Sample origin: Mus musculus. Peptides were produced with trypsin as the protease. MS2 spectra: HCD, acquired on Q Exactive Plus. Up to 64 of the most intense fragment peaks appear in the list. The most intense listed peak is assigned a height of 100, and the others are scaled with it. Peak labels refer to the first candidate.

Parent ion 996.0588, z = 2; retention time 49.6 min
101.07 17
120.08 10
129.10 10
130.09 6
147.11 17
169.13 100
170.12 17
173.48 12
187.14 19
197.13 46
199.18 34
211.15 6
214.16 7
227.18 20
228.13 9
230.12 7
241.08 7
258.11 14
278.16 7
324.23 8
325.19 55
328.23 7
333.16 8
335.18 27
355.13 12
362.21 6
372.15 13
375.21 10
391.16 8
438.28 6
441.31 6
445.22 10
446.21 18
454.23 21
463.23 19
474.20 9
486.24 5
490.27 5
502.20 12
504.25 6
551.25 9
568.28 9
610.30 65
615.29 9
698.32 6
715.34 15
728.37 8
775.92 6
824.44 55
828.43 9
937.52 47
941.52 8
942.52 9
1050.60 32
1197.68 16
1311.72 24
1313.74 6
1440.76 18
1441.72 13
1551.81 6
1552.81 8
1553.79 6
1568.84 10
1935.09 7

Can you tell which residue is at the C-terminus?
Lysine (K)

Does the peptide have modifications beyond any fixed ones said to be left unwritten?
Yes, the following: hydroxyisobutyrylation on K11.

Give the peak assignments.
y1 at 147.11 | y2 at 278.16 | y3 at 335.18 | y4 at 463.23 | y5 at 610.30 | y6 at 824.44 | y7 at 937.52 | y8 at 1050.60 | y9 at 1197.68 | y10 at 1311.72 | y11 at 1440.76 | y12 at 1568.84 | b2 at 227.18 | b3 at 324.23 | b8 at 941.52 | y1-H2O at 129.10 | y1-NH3 at 130.09 | y4-H2O at 445.22 | y4-NH3 at 446.21 | y12-NH3 at 1551.81 | y12-H2O^2+ at 775.92 | a2 at 199.18 | int. PV-CO at 169.13 | int. PV at 197.13 | int. LP at 211.15 | int. VQ at 228.13 | int. QE-CO at 230.12 | int. QE at 258.11 | int. PVQ at 325.19 | int. LK[hydroxyisobutyryl] at 328.23 | int. FQG at 333.16 | int. K[hydroxyisobutyryl]F at 362.21 | int. QEN at 372.15 | int. NFL at 375.21 | int. ENF at 391.16 | int. LPVQ at 438.28 | int. LLK[hydroxyisobutyryl] at 441.31 | int. PVQE at 454.23 | int. K[hydroxyisobutyryl]FQ at 490.27 | int. ENFL at 504.25 | int. PVQEN at 568.28 | int. PVQENF at 715.34 | Q immonium at 101.07 | F immonium at 120.08 | b8 13C at 942.52 | y12-NH3 13C at 1552.81

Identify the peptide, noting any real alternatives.
#1 LLPVQENFLLK[hydroxyisobutyryl]FQGMK [90%]